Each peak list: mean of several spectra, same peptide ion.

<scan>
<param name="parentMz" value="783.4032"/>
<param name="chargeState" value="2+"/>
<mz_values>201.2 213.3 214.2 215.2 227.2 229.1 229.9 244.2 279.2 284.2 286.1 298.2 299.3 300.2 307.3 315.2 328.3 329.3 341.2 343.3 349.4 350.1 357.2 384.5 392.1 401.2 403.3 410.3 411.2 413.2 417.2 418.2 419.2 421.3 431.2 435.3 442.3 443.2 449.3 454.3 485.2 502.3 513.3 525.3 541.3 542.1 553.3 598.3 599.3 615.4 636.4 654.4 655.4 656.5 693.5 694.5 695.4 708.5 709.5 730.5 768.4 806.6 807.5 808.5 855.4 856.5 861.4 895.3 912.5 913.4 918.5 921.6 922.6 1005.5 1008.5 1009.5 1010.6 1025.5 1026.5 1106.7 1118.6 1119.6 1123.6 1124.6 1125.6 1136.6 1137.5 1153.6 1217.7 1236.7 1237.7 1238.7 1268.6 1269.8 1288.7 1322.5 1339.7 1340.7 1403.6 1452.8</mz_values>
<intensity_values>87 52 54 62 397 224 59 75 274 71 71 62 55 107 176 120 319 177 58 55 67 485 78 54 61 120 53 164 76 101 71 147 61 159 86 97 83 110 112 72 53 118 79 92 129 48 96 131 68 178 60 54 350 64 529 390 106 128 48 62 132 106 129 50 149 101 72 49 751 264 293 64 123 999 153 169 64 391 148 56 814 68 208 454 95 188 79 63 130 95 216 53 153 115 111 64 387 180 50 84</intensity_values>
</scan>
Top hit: LLADQLGSLGYQC(+57.02)K
Certainty: high, 99%
Mods: carbamidomethylation on C13 | Chemical formula: C68H112N18O22S | Explained intensity: 37% | Protein match: Sensor histidine kinase RcsC (rcsC, P0DMC5) | Location: 839-852 | Organism: Escherichia coli
Fragment ions:
y8	912.5
b7-H2O	693.5
b2	227.2
y9	1025.5
y12	1339.7
y5	655.4
y8 iso1	913.4
y10-NH3	1136.6
y12 iso1	1340.7
y2	307.3
y9-NH3	1008.5
y11	1268.6
y7	855.4
y9 iso1	1026.5
y3-NH3	418.2
y6	768.4
y4	598.3
b5	541.3
y7 iso1	856.5
b4	413.2
y3	435.3
y13	1452.8
y10-NH3 iso1	1137.5
y3-H2O	417.2
y4 iso1	599.3
y5 iso1	656.5
y10	1153.6
b3	298.2
b6-H2O	636.4
b6	654.4
y8-NH3	895.3

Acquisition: This sample is of Escherichia coli origin. MS/MS fragmentation: HCD. Expect fragment mass errors of up to 0.5 m/z.